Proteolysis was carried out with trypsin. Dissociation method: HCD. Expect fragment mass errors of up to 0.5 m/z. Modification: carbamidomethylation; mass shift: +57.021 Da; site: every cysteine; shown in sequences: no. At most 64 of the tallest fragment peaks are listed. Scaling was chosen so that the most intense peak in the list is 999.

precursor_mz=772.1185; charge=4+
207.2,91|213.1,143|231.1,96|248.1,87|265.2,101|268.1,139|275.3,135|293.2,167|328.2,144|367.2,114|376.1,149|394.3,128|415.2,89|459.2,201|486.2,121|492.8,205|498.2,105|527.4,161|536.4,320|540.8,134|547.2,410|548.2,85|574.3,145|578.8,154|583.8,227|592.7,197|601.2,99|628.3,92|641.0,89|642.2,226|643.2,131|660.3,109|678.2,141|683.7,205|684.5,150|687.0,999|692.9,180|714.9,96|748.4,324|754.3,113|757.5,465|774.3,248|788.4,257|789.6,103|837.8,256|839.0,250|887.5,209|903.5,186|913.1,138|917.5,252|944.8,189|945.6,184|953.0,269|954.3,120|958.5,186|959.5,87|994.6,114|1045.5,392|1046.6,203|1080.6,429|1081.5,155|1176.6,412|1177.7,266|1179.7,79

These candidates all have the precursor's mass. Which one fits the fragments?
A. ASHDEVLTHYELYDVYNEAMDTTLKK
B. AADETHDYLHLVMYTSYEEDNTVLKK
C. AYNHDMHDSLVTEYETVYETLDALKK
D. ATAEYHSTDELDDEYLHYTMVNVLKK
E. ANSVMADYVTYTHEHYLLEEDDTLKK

Chosen: C (AYNHDMHDSLVTEYETVYETLDALKK). Counting the matched b and y ions gives 4 for A, 6 for B, 25 for C, 5 for D and 7 for E.

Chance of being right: 99%
Fragment matches:
275.3,y2 +KK
459.2,y4 +AL
574.3,y5 +D
687.0,y6 +L
788.4,y7 +T
917.5,y8 +E
1080.6,y9 +Y
540.8,y9++
1179.7,y10 +V
641.0,y11++ +T
486.2,b4
601.2,b5 +D
492.8,b8++ +MHD
536.4,b9++ +S
592.7,b10++ +L
642.2,b11++ +V
692.9,b12++ +T
757.5,b13++ +E
903.5,b15++ +YE
954.3,b16++ +T
748.4,b13-H2O++
789.6,y7 M+1
1081.5,y9 M+1